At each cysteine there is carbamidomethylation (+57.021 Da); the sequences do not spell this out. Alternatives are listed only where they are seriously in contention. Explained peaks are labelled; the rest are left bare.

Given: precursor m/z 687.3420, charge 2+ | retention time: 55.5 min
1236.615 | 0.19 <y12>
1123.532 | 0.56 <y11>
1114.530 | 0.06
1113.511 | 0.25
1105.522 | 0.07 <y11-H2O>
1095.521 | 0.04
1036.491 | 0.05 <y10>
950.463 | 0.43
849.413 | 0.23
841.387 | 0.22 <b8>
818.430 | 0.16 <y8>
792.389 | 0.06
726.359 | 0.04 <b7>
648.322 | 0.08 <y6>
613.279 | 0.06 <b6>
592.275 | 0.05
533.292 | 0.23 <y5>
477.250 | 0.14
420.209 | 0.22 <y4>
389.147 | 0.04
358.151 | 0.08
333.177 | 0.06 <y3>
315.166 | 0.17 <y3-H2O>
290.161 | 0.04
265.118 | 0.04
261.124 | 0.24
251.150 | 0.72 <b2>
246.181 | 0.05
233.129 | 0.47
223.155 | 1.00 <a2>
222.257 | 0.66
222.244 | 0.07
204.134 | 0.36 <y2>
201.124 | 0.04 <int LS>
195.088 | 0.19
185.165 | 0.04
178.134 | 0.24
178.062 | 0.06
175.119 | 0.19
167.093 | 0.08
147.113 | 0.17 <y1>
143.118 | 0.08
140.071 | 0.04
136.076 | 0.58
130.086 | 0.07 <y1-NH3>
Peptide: HLSSMGLDLSEGK 0.99
Chemical formula: C57H96N16O21S
Precursor error: +2.8 ppm
Explained intensity: 50%
Cleavages seen: 11 of 12
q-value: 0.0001
Protein: T-complex protein 1 subunit alpha (KK1_021122, A0A151UCC5)
Taxon: Cajanus cajan
Neutral mass: 1372.669 Da
Residues whose order the peaks leave open: S4-M5

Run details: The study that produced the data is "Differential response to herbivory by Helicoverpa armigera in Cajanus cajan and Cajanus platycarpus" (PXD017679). The sample was sourced from Cajanus cajan. Recorded for this sample: material: leaf. Protease for the digest: trypsin. Run on Q Exactive HF.